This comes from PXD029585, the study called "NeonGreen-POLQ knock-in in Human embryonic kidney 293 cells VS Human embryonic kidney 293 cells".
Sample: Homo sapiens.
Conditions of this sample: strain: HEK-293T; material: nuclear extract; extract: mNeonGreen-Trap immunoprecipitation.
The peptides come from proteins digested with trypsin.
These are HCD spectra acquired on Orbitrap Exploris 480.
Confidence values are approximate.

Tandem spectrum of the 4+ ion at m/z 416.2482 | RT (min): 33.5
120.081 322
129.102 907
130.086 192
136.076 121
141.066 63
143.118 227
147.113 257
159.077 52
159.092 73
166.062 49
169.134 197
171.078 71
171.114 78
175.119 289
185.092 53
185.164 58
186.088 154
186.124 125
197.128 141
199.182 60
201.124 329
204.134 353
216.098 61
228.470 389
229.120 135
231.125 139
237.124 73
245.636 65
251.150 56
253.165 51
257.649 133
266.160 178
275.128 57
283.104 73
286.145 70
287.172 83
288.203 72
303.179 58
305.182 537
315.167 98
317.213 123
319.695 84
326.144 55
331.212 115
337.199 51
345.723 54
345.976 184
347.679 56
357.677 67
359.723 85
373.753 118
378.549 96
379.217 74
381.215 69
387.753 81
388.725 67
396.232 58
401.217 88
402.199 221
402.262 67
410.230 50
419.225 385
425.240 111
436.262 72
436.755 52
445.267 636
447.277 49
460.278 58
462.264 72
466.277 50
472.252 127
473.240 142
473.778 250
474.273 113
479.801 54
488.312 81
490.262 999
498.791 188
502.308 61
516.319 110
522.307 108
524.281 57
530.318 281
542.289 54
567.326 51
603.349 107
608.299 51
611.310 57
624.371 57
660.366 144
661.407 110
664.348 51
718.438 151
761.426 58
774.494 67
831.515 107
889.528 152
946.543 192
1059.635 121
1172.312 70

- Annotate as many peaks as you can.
  147.113 -> y1; 204.134 -> y2; 305.182 -> y3; 419.225 -> y4; 490.262 -> y5; 245.636 -> y5++; 603.349 -> y6; 660.366 -> y7; 466.277 -> y14+++; 266.160 -> b2; 661.407 -> b6; 331.212 -> b6++; 774.494 -> b7; 387.753 -> b7++; 889.528 -> b8; 445.267 -> b8++; 1059.635 -> b10; 530.318 -> b10++; 129.102 -> y1-H2O; 130.086 -> y1-NH3; 186.124 -> y2-H2O; 287.172 -> y3-H2O; 401.217 -> y4-H2O; 402.199 -> y4-NH3; 472.252 -> y5-H2O; 473.240 -> y5-NH3; 237.124 -> y5-NH3++; 447.277 -> b4-H2O; 436.262 -> b8-H2O++; 436.755 -> b8-NH3++; 141.066 -> internal TG-H2O; 143.118 -> internal IG-CO; 159.077 -> internal TG; 169.134 -> internal PV-CO; 171.114 -> internal IG; 186.088 -> internal AN; 197.128 -> internal PV; 201.124 -> internal ID-CO; 216.098 -> internal NT; 229.120 -> internal ID; 337.199 -> internal HKA; 425.240 -> internal PVID

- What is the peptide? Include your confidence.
  KHKAPVIDIGIANTGK (confident, 99%)

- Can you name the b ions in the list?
  b2, b6, b7, b8 and b10.

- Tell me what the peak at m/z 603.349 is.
  The peak at m/z 603.349 is assigned to y6, which represents the last 6 residues (IANTGK), charge 1+.

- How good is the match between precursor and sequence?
  Since the calculated m/z is 416.2479, the error works out to +0.8 ppm.

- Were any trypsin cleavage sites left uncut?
  Number missed: 2, directly after K1 and K3.